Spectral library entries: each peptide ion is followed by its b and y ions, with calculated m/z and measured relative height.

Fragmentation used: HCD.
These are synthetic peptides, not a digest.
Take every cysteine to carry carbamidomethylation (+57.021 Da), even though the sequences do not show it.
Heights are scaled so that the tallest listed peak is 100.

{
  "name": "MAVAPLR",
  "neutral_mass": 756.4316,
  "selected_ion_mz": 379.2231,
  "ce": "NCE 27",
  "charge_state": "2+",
  "mass": [175.119, 203.085, 228.650, 278.184, 288.203, 302.153, 373.190, 385.256, 456.293, 555.361, 626.398],
  "int": [9, 45, 1, 1, 1, 11, 1, 35, 58, 100, 67],
  "ion": ["y1", "b2", "y4²⁺", "y5²⁺", "y2", "b3", "b4", "y3", "y4", "y5", "y6"]
}

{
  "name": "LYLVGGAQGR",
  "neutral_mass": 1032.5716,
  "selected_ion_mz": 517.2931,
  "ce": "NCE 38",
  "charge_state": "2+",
  "mass": [175.119, 232.140, 244.632, 273.143, 277.155, 322.677, 360.199, 390.239, 431.236, 488.258, 545.279, 644.347, 757.432, 920.495],
  "int": [8, 4, 1, 1, 100, 1, 3, 11, 3, 12, 90, 55, 42, 6],
  "ion": ["y1", "y2", "y5²⁺", "y6²⁺", "b2", "y7²⁺", "y3", "b3", "y4", "y5", "y6", "y7", "y8", "y9"]
}

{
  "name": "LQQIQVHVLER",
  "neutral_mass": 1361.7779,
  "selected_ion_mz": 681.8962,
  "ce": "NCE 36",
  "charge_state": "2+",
  "mass": [175.119, 242.150, 304.162, 327.190, 370.208, 417.246, 483.293, 497.296, 516.314, 561.325, 653.373, 752.441, 847.478, 880.500, 993.584, 1121.643, 1249.701],
  "int": [40, 100, 14, 11, 53, 32, 5, 5, 33, 5, 73, 59, 4, 91, 67, 74, 4],
  "ion": ["y1", "b2", "y2", "y5²⁺", "b3", "y3", "b4", "y8²⁺", "y4", "y9²⁺", "y5", "y6", "b7", "y7", "y8", "y9", "y10"]
}

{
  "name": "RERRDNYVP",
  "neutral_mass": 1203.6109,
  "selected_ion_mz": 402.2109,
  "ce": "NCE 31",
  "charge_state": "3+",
  "mass": [116.071, 299.680, 357.194, 414.215, 495.747, 545.281],
  "int": [100, 10, 18, 19, 59, 23],
  "ion": ["y1", "b4²⁺", "b5²⁺", "b6²⁺", "b7²⁺", "b8²⁺"]
}

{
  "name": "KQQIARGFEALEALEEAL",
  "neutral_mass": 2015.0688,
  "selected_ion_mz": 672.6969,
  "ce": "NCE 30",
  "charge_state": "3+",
  "mass": [132.102, 203.139, 257.161, 332.182, 461.224, 498.303, 529.791, 565.309, 569.341, 621.851, 686.373, 721.891, 778.433, 842.954, 887.472, 907.476, 929.532, 942.994, 1058.574, 1129.611, 1242.695, 1371.738],
  "int": [22, 23, 1, 3, 1, 1, 1, 6, 1, 12, 38, 100, 53, 50, 1, 33, 1, 8, 1, 2, 1, 1],
  "ion": ["y1", "y2", "b2", "y3", "y4", "b4", "b9²⁺", "b10²⁺", "b5", "b11²⁺", "b12²⁺", "b13²⁺", "b14²⁺", "b15²⁺", "y8", "b16²⁺", "b8", "b17²⁺", "b9", "b10", "b11", "b12"]
}

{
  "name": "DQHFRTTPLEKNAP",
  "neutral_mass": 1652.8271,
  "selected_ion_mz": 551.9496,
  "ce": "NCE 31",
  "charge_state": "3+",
  "mass": [116.071, 187.108, 244.093, 342.664, 381.152, 384.716, 393.188, 443.712, 548.780, 613.302, 637.349, 677.349, 684.321, 705.878, 734.371, 768.425, 769.889, 886.417, 1096.553, 1225.596],
  "int": [100, 26, 15, 6, 17, 19, 7, 31, 8, 27, 14, 12, 5, 15, 33, 16, 37, 10, 6, 13],
  "ion": ["y1", "y2", "b2", "b5²⁺", "b3", "y7²⁺", "b6²⁺", "b7²⁺", "b9²⁺", "b10²⁺", "y11²⁺", "b11²⁺", "b5", "y12²⁺", "b12²⁺", "y7", "b13²⁺", "b7", "b9", "b10"]
}

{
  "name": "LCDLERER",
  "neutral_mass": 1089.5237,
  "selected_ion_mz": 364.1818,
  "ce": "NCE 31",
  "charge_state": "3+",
  "mass": [175.119, 230.635, 295.156, 304.162, 351.698, 389.149, 409.212, 460.263, 489.227, 589.305],
  "int": [29, 16, 2, 10, 72, 2, 27, 4, 100, 5],
  "ion": ["y1", "y3²⁺", "y4²⁺", "y2", "y5²⁺", "b3", "y6²⁺", "y3", "y7²⁺", "y4"]
}

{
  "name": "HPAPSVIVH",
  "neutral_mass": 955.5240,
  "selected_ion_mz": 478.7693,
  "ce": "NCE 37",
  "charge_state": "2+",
  "mass": [156.077, 235.119, 255.145, 306.156, 326.195, 361.713, 368.229, 403.209, 410.240, 467.298, 490.241, 554.330, 589.309, 651.382, 702.393, 722.420, 801.462, 819.472],
  "int": [100, 39, 24, 7, 9, 1, 6, 1, 1, 3, 2, 4, 10, 10, 5, 3, 1, 3],
  "ion": ["y1", "b2", "y2", "b3", "y6²⁺", "y7²⁺", "y3", "b4", "y8²⁺", "y4", "b5", "y5", "b6", "y6", "b7", "y7", "b8", "y8"]
}

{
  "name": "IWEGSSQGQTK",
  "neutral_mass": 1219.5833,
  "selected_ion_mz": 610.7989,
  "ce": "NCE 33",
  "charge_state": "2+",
  "mass": [147.113, 300.171, 376.219, 433.241, 561.299, 648.331, 735.363, 792.385, 921.427, 1107.506],
  "int": [16, 50, 7, 14, 6, 12, 12, 67, 100, 13],
  "ion": ["y1", "b2", "y3", "y4", "y5", "y6", "y7", "y8", "y9", "y10"]
}

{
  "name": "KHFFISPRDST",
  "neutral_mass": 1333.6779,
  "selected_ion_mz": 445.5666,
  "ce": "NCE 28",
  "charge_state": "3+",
  "mass": [120.066, 207.098, 207.118, 266.161, 280.653, 288.143, 331.659, 337.195, 380.711, 388.201, 413.230, 478.226, 535.269, 560.298, 564.801, 575.278, 603.799, 608.317, 662.310, 673.382, 760.414, 775.394, 922.463],
  "int": [9, 1, 1, 8, 5, 17, 8, 6, 7, 1, 12, 5, 1, 26, 2, 100, 1, 6, 86, 7, 2, 12, 2],
  "ion": ["y1", "y2", "b3²⁺", "b2", "b4²⁺", "y5²⁺", "y6²⁺", "b5²⁺", "b6²⁺", "y7²⁺", "b3", "y4", "y9²⁺", "b4", "b9²⁺", "y5", "y10²⁺", "b10²⁺", "y6", "b5", "b6", "y7", "y8"]
}

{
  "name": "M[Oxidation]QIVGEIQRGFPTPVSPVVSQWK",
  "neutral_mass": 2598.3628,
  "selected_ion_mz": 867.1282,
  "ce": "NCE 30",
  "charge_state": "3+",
  "mass": [147.113, 276.101, 333.192, 389.185, 461.251, 488.254, 545.275, 548.283, 563.816, 564.795, 638.329, 647.351, 737.380, 835.440, 843.472, 906.991, 930.504, 963.533, 1028.055, 1056.565, 1071.562, 1106.100, 1126.625, 1128.583, 1162.642, 1227.136, 1227.673, 1275.651, 1324.726],
  "int": [10, 92, 23, 100, 8, 12, 5, 27, 16, 11, 6, 18, 5, 6, 38, 5, 32, 13, 7, 65, 7, 61, 35, 10, 24, 6, 8, 13, 19],
  "ion": ["y1", "b2", "y2", "b3", "y3", "b4", "b5", "y4", "y10²⁺", "b10²⁺", "b11²⁺", "y5", "b13²⁺", "b15²⁺", "y7", "y16²⁺", "y8", "y17²⁺", "y18²⁺", "y19²⁺", "b9", "y20²⁺", "y10", "b10", "y21²⁺", "b22²⁺", "y11", "b11", "y12"]
}

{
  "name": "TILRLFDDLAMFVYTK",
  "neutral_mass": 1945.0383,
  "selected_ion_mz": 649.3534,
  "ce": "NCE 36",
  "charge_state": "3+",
  "mass": [147.113, 215.139, 248.160, 411.224, 484.324, 510.292, 657.361, 788.401, 859.438, 866.461, 974.531, 1087.615, 1158.652],
  "int": [22, 20, 21, 34, 5, 19, 34, 25, 22, 3, 100, 11, 15],
  "ion": ["y1", "b2", "y2", "y3", "b4", "y4", "y5", "y6", "y7", "y14²⁺", "b8", "b9", "b10"]
}

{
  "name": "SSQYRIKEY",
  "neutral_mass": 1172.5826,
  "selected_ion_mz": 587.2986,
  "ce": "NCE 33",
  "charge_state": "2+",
  "mass": [175.071, 182.081, 303.130, 311.124, 311.651, 432.240, 436.237, 439.219, 466.193, 496.762, 500.267, 543.783, 622.294, 708.404, 735.378, 863.473, 871.467, 992.516, 999.526, 1086.558],
  "int": [23, 31, 7, 8, 2, 4, 2, 18, 3, 100, 20, 30, 37, 28, 27, 97, 58, 16, 36, 5],
  "ion": ["b2", "y1", "b3", "y2", "b5²⁺", "b7²⁺", "y6²⁺", "y3", "b4", "b8²⁺", "y7²⁺", "y8²⁺", "b5", "y5", "b6", "b7", "y6", "b8", "y7", "y8"]
}